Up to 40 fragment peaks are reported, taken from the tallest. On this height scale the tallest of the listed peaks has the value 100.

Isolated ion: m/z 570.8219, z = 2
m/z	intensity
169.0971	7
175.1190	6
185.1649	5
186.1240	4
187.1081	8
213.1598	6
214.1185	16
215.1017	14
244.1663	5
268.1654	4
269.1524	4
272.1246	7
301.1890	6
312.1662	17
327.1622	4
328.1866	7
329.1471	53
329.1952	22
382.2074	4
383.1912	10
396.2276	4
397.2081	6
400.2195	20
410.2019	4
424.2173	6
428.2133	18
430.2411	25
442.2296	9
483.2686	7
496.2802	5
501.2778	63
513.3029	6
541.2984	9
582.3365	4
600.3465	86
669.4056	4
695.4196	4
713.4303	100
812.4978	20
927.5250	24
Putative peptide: GGVDVLVATPGR
ID confidence: 99%
PTMs: none | Formula: C49H85N15O16 | Calculated mass: 1139.6299 Da | Precursor mass error: -0.5 ppm | Share of listed intensity explained: 88% | Cleavages seen: 8 of 11 | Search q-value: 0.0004 | Protein: ATP-dependent RNA helicase RhlE (rhlE, P25888) | Protein positions: 124-135 | Organism: Escherichia coli | Observed mass: 1139.629 Da | Order taken from the database: G1-V3, P10-G11
Fragment annotation:
ion	m/z
y1	175.1190
y3	329.1952
y4	430.2411
y5	501.2778
y6	600.3465
y7	713.4303
y8	812.4978
y9	927.5250
b3	214.1185
b4	329.1471
b5	428.2133
b6	541.2984
y3-NH3	312.1662
y5-H2O	483.2686
y6-H2O	582.3365
y7-H2O	695.4196
b5-H2O	410.2019
a3	186.1240
a5	400.2195
a6	513.3029
internal VL-CO	185.1649
internal VD-CO	187.1081
internal VL	213.1598
internal VD	215.1017
internal GVD	272.1246
internal DVL	328.1866

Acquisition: The study covers Escherichia coli and Saccharomyces cerevisiae. Conditions of this sample: material: recombinant Trx-Pol32 RBM (aa 248-264) fusion protein expressed in E. coli; treatment: in vitro kinase reaction with TAP-tagged Cka2. The digestion used trypsin. Acquired on Orbitrap Exploris 480 with HCD.